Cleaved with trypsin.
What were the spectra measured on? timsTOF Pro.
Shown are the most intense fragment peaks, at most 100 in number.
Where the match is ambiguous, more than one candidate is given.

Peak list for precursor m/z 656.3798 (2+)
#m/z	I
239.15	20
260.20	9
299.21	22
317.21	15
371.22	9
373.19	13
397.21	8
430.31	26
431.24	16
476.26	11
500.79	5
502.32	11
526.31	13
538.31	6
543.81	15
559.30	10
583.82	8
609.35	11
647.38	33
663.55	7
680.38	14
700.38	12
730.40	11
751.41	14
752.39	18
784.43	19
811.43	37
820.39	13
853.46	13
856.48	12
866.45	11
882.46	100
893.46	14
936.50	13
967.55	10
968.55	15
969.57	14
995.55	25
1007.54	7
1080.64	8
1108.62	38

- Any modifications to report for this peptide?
  No modification to report.

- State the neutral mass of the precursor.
  Evaluating 2 × (m/z − 1.00728) gives 1310.745 Da.

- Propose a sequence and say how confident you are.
  VRNPAAAMALIGK (confidence 99%)

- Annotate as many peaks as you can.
  430.31 y4+ | 538.31 b5+ | 609.35 b6+ | 680.38 b7+ | 811.43 b8+ | 882.46 b9+ | 995.55 b10+ | 1108.62 b11+ | 239.15 b2-NH3+ | 397.21 b8-H2O++ | 967.55 a10+ | 1080.64 a11+ | 647.38 prec-H2O++

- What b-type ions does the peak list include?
  b5, b6, b7, b8, b9, b10 and b11.